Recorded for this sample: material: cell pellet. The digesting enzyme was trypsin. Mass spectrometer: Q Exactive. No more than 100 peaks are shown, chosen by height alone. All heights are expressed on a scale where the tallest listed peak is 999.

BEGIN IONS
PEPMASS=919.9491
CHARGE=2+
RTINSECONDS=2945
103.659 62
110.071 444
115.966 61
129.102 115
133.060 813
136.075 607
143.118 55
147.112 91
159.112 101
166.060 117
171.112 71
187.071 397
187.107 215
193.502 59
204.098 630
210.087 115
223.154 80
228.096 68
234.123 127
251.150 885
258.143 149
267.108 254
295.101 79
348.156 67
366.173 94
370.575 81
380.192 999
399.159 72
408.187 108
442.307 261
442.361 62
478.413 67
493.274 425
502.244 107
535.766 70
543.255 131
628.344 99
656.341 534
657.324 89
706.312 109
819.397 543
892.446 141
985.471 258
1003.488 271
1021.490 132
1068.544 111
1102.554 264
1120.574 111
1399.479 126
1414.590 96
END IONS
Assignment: LHELYYTTVGNGTSVAN
Est. probability: 99%
Runners-up: nothing close
Modifications: none; Formula: C81H123N21O28; Explained intensity: 75%; Protein: Glycine/betaine/sarcosine/D-proline reductase family selenoprotein B (HMPREF9195_00486, A0AA87TFR0); Precursor neutral mass: 1837.884 Da; Stretches of unproven order: L1-H2, G10-V15
Explained peaks: 133.060 is y1, 204.098 is y2, 251.150 is b2, 380.192 is b3, 493.274 is b4, 656.341 is b5, 819.397 is b6, 1021.490 is b8, 1120.574 is b9, 187.071 is y2-NH3, 1003.488 is b8-H2O, 502.244 is b8-H2O++, 1102.554 is b9-H2O, 223.154 is a2, 628.344 is a5, 143.118 is internal-VA-CO, 159.112 is internal-SV-CO, 171.112 is internal-VA, 187.107 is internal-SV, 258.143 is internal-TVG, 267.108 is internal-HE, 543.255 is internal-HELY, 110.071 is imm(H), 136.075 is imm(Y)